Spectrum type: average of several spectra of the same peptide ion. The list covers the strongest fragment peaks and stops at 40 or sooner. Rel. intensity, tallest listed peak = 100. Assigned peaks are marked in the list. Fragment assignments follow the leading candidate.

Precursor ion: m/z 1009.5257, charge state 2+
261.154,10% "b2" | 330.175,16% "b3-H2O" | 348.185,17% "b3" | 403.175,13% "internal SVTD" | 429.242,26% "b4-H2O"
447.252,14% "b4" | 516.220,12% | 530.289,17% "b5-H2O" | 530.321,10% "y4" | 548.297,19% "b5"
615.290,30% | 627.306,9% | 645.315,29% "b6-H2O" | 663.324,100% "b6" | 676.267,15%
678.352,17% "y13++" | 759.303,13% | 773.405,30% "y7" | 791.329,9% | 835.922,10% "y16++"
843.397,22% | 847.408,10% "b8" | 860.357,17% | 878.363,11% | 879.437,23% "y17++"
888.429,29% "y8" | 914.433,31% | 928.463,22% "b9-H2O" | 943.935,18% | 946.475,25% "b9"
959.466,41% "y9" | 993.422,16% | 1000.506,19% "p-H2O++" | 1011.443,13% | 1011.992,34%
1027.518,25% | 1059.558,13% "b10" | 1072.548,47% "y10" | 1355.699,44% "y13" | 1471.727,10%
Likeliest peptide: FLSVTDPSVLADGGELEIR (confident)
Modified residues: none | Chemical formula: C89H144N22O31 | Matched intensity: 68% | Bonds covered: 11 of 18 | Stretches of unproven order: F1-L2, P7-S8, G13-E15, L16-R19

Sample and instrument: The sample was prepared from Zea mays. Peptides were fragmented with CID.